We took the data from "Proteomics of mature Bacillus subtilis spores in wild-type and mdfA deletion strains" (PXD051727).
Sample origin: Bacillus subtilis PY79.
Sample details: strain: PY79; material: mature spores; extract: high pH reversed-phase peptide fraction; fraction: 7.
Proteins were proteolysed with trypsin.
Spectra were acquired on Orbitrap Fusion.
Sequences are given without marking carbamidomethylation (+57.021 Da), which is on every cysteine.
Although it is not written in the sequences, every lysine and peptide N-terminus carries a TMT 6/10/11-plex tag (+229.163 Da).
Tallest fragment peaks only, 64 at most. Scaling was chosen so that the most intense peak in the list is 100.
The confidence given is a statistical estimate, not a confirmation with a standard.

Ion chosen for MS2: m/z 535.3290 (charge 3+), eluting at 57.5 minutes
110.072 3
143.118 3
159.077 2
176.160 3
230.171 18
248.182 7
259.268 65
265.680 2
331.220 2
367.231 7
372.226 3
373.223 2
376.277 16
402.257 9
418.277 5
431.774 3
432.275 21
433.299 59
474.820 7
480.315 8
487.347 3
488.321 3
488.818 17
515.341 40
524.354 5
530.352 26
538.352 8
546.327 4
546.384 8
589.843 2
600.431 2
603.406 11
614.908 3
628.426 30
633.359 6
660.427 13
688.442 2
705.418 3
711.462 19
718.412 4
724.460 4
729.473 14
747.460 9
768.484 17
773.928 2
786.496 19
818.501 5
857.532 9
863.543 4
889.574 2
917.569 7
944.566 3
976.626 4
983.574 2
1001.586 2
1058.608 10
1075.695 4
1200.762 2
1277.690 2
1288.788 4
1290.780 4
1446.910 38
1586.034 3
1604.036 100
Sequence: TALITGASGGIGK
Confidence: almost certain
Mods: only the fixed ones
Chemical formula: C65[13C]8H128N16[15N]2O21
Theoretical neutral mass: 1602.9711 Da
Error: -3.7 ppm
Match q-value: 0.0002
Protein: Uncharacterized oxidoreductase YmfI (ymfI, O31767)
Taxon: Bacillus subtilis
Fragment assignments:
y2	433.30
b3	515.34
b4	628.43
b6	786.50
b5-18	711.46
intact tag	230.17
b6-18	768.48
y1	376.28
b5	729.47
y5	660.43
y4	603.41
b10	1058.61
b7	857.53
y6	747.46
b2	402.26
y3	546.38
y7	818.50
b8	944.57
a3	487.35
b9-18	983.57
b9	1001.59
a4	600.43
int TG	159.08
b1	331.22